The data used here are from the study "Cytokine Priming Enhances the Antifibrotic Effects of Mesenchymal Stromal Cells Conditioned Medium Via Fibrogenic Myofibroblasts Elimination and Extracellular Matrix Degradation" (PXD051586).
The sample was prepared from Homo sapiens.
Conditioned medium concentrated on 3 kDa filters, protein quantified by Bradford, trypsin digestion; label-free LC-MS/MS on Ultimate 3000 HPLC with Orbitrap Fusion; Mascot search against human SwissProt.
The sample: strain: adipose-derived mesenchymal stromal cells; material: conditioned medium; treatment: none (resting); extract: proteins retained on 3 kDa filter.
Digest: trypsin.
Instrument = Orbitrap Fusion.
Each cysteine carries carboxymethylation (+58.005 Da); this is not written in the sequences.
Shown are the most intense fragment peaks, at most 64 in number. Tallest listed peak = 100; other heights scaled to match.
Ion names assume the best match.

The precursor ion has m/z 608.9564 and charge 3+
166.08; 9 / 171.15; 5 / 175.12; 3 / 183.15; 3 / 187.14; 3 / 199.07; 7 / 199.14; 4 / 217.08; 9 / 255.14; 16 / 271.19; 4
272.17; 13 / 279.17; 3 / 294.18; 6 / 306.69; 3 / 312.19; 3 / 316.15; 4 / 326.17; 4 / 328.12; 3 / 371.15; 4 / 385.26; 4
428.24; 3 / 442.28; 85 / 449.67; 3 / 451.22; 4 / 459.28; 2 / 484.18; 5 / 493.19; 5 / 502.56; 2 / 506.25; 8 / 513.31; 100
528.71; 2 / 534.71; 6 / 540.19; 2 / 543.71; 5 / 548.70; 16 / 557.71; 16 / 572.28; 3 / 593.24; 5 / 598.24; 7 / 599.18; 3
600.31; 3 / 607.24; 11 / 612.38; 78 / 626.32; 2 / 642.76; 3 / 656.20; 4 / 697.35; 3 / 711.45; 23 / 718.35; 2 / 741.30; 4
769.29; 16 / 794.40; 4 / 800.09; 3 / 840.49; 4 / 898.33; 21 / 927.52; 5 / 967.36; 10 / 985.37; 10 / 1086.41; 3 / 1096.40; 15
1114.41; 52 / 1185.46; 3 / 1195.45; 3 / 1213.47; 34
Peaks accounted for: y5+ at 513.31, y4+ at 442.28, y6+ at 612.38, b10+ at 1114.41, b11+ at 1213.47, y7+ at 711.45, b8+ at 898.33, b7+ at 769.29, b10-H2O++ at 548.70, b10++ at 557.71, y2-NH3+ at 255.14, b10-H2O+ at 1096.40, y2+ at 272.17, b11++ at 607.24, b9+ at 985.37, b9-H2O+ at 967.36, int ES at 217.08, int ES-H2O at 199.07, b11-H2O++ at 598.24, b9-H2O++ at 484.18, int VV-CO at 171.15, y9+ at 927.52, b9++ at 493.19, int SEV at 316.15, b6+ at 656.20, a7+ at 741.30, y3+ at 385.26, y8+ at 840.49, int VV at 199.14, a10+ at 1086.41, b5+ at 599.18, y1+ at 175.12, y6++ at 306.69, b8++ at 449.67
Peptide candidates:
- GQDHCGIESEVVAGIPR (almost certain)
Modifications: only the fixed ones
Chemical formula: C75H121N23O28S
Monoisotopic mass: 1823.8472 Da
Error: +0.1 ppm
Backbone bonds with an ion: 12 of 16
Taxon: Homo sapiens
Observed mass: 1823.847 Da
Order not fixed by the main ion series: G1-C5